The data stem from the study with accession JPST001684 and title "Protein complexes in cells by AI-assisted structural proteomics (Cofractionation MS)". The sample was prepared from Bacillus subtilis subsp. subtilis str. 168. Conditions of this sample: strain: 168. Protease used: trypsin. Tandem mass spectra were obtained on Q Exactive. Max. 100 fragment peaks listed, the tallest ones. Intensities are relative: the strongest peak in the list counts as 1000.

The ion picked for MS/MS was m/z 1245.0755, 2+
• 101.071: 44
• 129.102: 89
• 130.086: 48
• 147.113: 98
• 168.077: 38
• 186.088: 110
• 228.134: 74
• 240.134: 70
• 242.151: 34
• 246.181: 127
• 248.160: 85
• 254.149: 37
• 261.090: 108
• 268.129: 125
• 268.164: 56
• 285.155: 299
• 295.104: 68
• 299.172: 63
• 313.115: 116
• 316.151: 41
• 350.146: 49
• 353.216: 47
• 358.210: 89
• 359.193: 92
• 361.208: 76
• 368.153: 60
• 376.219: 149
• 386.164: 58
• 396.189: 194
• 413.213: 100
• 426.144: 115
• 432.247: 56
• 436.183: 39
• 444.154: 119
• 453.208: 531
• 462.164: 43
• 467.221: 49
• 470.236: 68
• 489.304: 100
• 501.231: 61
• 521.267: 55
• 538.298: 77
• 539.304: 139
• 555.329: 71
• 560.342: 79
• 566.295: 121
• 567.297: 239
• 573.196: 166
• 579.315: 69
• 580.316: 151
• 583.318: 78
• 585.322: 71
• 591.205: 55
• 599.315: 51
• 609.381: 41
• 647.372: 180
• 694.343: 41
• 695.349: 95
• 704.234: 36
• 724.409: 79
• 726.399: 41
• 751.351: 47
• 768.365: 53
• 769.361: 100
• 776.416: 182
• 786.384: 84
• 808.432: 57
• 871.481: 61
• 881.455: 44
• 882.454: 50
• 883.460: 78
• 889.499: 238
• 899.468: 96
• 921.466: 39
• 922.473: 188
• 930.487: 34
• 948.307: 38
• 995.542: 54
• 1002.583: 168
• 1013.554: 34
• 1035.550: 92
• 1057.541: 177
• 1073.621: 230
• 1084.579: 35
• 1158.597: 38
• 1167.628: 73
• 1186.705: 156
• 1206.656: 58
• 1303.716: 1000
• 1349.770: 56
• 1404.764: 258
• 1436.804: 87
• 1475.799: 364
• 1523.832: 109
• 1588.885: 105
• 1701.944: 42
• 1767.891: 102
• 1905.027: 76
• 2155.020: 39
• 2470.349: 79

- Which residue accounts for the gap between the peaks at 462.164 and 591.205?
  They sit 129.041 apart, and that matches glutamate (E) (residue mass 129.043).

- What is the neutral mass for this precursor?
  2488.136 Da, which is the difference m/z − 1.00728 multiplied by 2.

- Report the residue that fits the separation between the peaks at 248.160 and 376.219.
  It works out to 128.059, which fits glutamine (Q) (residue mass 128.059).

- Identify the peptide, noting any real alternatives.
  * EGGSMEMDESSYLALLESAIQTK (almost certain, 99%)

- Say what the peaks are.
  * 101.071 = immonium Q
* 129.102 = y1-H2O
* 130.086 = y1-NH3
* 147.113 = y1
* 248.160 = y2
* 313.115 = b4-H2O
* 358.210 = y3-H2O
* 359.193 = y3-NH3
* 376.219 = y3
* 444.154 = b5-H2O
* 462.164 = b5
* 489.304 = y4
* 560.342 = y5
* 573.196 = b6-H2O
* 591.205 = b6
* 647.372 = y6
* 704.234 = b7-H2O
* 776.416 = y7
* 871.481 = y8-H2O
* 889.499 = y8
* 948.307 = b9-H2O
* 1002.583 = y9
* 1073.621 = y10
* 1186.705 = y11
* 1349.770 = y12
* 1436.804 = y13
* 1523.832 = y14
* 1767.891 = y16

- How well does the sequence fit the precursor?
  Theory gives m/z 1245.0747; the error is then +0.6 ppm.